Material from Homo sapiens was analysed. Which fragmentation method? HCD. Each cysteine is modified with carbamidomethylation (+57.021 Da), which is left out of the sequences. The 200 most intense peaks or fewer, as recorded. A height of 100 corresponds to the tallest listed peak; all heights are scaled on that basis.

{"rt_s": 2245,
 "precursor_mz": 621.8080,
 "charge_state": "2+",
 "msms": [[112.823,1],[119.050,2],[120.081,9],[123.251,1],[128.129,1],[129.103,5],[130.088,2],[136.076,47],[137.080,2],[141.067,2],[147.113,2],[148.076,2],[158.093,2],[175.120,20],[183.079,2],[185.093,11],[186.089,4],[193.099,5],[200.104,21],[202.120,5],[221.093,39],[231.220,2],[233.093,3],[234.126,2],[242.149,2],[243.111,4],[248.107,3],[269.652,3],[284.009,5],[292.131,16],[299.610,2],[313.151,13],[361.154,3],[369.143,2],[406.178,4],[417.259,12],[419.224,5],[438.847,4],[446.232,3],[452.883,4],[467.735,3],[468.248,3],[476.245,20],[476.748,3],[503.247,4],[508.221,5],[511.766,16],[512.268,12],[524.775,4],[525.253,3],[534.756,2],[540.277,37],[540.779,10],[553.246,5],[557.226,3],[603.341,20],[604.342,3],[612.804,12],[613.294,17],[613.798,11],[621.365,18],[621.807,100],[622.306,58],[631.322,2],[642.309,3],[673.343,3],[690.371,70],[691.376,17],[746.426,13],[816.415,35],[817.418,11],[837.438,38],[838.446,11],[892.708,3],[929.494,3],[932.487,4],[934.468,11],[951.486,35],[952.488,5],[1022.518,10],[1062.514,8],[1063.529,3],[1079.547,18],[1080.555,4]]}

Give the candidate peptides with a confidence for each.
YGANFSWNKR
Confidence: very high

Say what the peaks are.
120.081 -> imm(F); 136.076 -> imm(Y); 137.080 -> imm(Y) iso1; 158.093 -> y1-NH3; 175.120 -> y1; 186.089 -> int AN; 193.099 -> a2; 221.093 -> b2; 243.111 -> int GAN; 292.131 -> b3; 406.178 -> b4; 417.259 -> y3; 419.224 -> y6^2; 467.735 -> y7-NH3^2; 476.245 -> y7^2; 476.748 -> y7^2 iso1; 503.247 -> y8-NH3^2; 511.766 -> y8^2; 512.268 -> y8^2 iso1; 525.253 -> a5; 534.756 -> b9^2; 540.277 -> y9^2; 540.779 -> y9^2 iso1; 553.246 -> b5; 603.341 -> y4; 604.342 -> y4 iso1; 612.804 -> precursor-H2O^2; 613.294 -> precursor-NH3^2; 613.798 -> precursor-NH3^2 iso1; 621.807 -> precursor^2; 622.306 -> precursor^2 iso1; 673.343 -> y5-NH3; 690.371 -> y5; 691.376 -> y5 iso1; 837.438 -> y6; 838.446 -> y6 iso1; 934.468 -> y7-NH3; 951.486 -> y7; 952.488 -> y7 iso1; 1022.518 -> y8; 1062.514 -> y9-NH3; 1079.547 -> y9; 1080.555 -> y9 iso1

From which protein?
NADH dehydrogenase [ubiquinone] iron-sulfur protein 4, mitochondrial (NDUFS4, O43181), residues 160 to 169.

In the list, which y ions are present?
y1, y3, y4, y5, y6, y7, y8 and y9.

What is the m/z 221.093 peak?
The annotation at m/z 221.093 is b2, which stands for the first 2 residues (YG), charge 1+.

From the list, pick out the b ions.
b2, b3, b4, b5 and b9.